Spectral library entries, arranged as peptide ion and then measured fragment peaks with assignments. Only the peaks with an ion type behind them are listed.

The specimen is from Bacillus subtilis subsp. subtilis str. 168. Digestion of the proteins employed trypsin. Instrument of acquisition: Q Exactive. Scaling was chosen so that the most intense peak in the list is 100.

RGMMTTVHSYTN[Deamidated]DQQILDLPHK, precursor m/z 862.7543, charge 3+
110.072 | 100.0% immonium H; 129.102 | 7.0% y1-H2O; 136.076 | 5.2% immonium Y; 147.112 | 9.8% y1; 207.124 | 9.5% int. PH-CO
225.098 | 8.3% int. HS; 231.061 | 9.0% int. N[Deamidated]D; 235.119 | 43.2% int. PH; 266.162 | 16.5% y2-H2O; 284.172 | 36.0% y2
363.213 | 14.6% y3-H2O; 381.224 | 98.6% y3; 494.308 | 39.0% y4; 609.337 | 17.2% y5; 678.304 | 16.4% b6
690.811 | 10.0% b12++; 722.421 | 21.7% y6; 749.379 | 28.8% a7; 777.375 | 81.3% b7; 835.507 | 16.0% y7
914.433 | 91.4% b8; 932.929 | 10.4% b16++; 963.561 | 6.2% y8; 983.455 | 50.0% b9-H2O; 1001.465 | 65.6% b9
1074.583 | 6.9% y9-NH3; 1136.536 | 12.4% a10; 1146.517 | 18.1% b10-H2O; 1164.533 | 21.0% b10; 1206.651 | 18.3% y10
1247.572 | 17.9% b11-H2O; 1265.584 | 6.7% b11; 1321.682 | 18.1% y11; 1422.720 | 24.1% y12; 1495.635 | 21.6% b13
1623.691 | 12.1% b14; 1751.751 | 46.8% b15; 1809.869 | 6.1% y15; 2092.946 | 50.5% b18
Posterior probability: 99%

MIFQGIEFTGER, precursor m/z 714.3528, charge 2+
104.053 | 9.1% immonium M; 120.081 | 75.6% immonium F; 175.119 | 27.9% y1; 217.137 | 100.0% a2; 245.132 | 36.8% b2
333.157 | 7.9% int. FQG; 462.231 | 9.7% y4; 609.297 | 15.9% y5; 738.340 | 13.3% y6; 851.421 | 4.5% y7
908.450 | 57.3% y8; 1019.477 | 12.2% y9-NH3; 1036.516 | 8.4% y9; 1183.574 | 36.2% y10
Posterior probability: 99%

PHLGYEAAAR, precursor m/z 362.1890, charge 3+
102.056 | 14.2% immonium E; 110.072 | 15.0% immonium H; 112.087 | 4.5% immonium R-NH3; 115.087 | 5.4% int. AA-CO; 136.076 | 100.0% immonium Y
143.081 | 3.2% int. AA; 158.092 | 14.1% y1-NH3; 175.119 | 42.2% y1; 229.130 | 6.0% y2-NH3; 235.120 | 19.4% b2
246.156 | 14.7% y2; 251.149 | 3.5% int. HL; 259.141 | 2.8% y5++; 308.173 | 1.8% int. HLG; 317.193 | 23.9% y3
348.204 | 1.9% b3; 388.231 | 27.7% y4; 405.225 | 10.6% b4; 499.261 | 6.8% y5-H2O; 517.273 | 2.3% y5
540.294 | 3.6% a5; 568.285 | 3.1% b5
Posterior probability: 99%

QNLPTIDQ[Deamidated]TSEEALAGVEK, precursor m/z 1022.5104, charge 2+
101.071 | 6.2% a1; 129.102 | 8.3% y1-H2O; 130.086 | 3.7% y1-NH3; 147.113 | 10.5% y1; 171.113 | 13.8% int. PT-CO
181.097 | 16.3% int. PT-H2O; 199.108 | 16.3% int. PT; 215.116 | 3.6% a2; 225.098 | 28.1% b2-H2O; 226.082 | 27.8% b2-NH3
228.134 | 4.3% int. NL; 243.109 | 100.0% b2; 258.144 | 7.8% y2-H2O; 276.155 | 11.3% y2; 294.181 | 7.5% int. LPT-H2O
312.191 | 4.8% int. LPT; 328.201 | 4.7% a3; 338.183 | 26.7% b3-H2O; 339.165 | 19.6% b3-NH3; 356.192 | 63.7% b3
375.224 | 4.1% y3; 427.220 | 18.7% int. PTID; 432.245 | 19.5% y4; 503.283 | 25.5% y5; 537.270 | 4.1% b5-NH3
556.258 | 3.8% int. PTIDQ[Deamidated]; 616.365 | 9.5% y6; 687.402 | 12.0% y7; 816.445 | 3.9% y8; 901.456 | 2.6% y17++
1014.514 | 2.6% y10-H2O; 1032.515 | 14.6% y10; 1133.564 | 16.3% y11; 1262.603 | 13.2% y12; 1377.644 | 37.5% y13
1490.712 | 9.8% y14; 1591.775 | 5.7% y15; 1688.822 | 75.9% y16
Posterior probability: 99%